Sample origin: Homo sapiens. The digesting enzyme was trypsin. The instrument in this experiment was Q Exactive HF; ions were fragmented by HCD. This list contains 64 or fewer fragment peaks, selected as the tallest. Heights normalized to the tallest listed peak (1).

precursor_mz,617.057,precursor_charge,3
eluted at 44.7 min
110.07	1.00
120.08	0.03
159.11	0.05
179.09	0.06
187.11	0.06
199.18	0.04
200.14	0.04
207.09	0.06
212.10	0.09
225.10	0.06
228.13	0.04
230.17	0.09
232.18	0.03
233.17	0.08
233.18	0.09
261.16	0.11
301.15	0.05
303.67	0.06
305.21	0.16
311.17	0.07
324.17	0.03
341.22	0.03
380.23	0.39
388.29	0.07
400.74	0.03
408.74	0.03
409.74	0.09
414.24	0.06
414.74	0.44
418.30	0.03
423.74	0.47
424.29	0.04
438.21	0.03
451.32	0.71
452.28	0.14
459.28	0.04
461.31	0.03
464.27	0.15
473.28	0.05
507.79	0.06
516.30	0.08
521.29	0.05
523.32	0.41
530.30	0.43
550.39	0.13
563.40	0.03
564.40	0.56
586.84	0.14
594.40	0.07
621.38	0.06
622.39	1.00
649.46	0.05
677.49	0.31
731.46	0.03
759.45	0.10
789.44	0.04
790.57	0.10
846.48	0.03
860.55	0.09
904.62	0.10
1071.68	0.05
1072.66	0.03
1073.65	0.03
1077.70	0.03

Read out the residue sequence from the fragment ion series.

Precursor: m/z 617.057; charge: 3+; neutral mass: 1848.149 Da.

Start at 19.018 (water plus a proton) and follow the y series from the C-terminus:
y1 451.32: +432.30 = K(+304.21)
y2 564.40: +113.08 = L/I
y3 677.49: +113.09 = L/I
y4 790.57: +113.08 = L/I
y5 904.62: +114.05 = N
How far from the last y ion to MH+? 944.54 = a gap (residues unknown)

b series, N-terminal residue first, counted from a proton (1.007):
b1 452.28: +451.27 = F with the terminal +304.21
b2 523.32: +71.04 = A
b3 622.39: +99.07 = V
b4 759.45: +137.06 = H
b5 846.48: +87.03 = S

Between the cleavages of b 846.48 and y 904.62, by the precursor mass: 99.06 = V

The peptide that matches is (tmtpro)-FAVHSVNLLLK(tmtpro), with a calculated mass of 1848.148 Da. The ladders do not distinguish L from I.

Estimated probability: 99%
Peak labels: y1 (451.32), y2 (564.40), y3 (677.49), y4 (790.57), y5 (904.62), b1 (452.28), b2 (523.32), b3 (622.39), b4 (759.45), b4^2 (380.23), b5 (846.48), b5^2 (423.74), b6^2 (473.28), b7^2 (530.30), b8^2 (586.84), b5-H2O^2 (414.74), b6-H2O^2 (464.27), b7-H2O^2 (521.29), a1 (424.29), a3 (594.40), a4 (731.46), internal SV-CO (159.11), internal SV (187.11), internal NL-CO (200.14), internal HS-H2O (207.09), internal HS (225.10), internal NL (228.13), internal SVN (301.15), internal VHS (324.17), internal NLL (341.22), internal SVNL (414.24), internal HSVN (438.21), imm. H (110.07), imm. F (120.08), intact tag (305.21)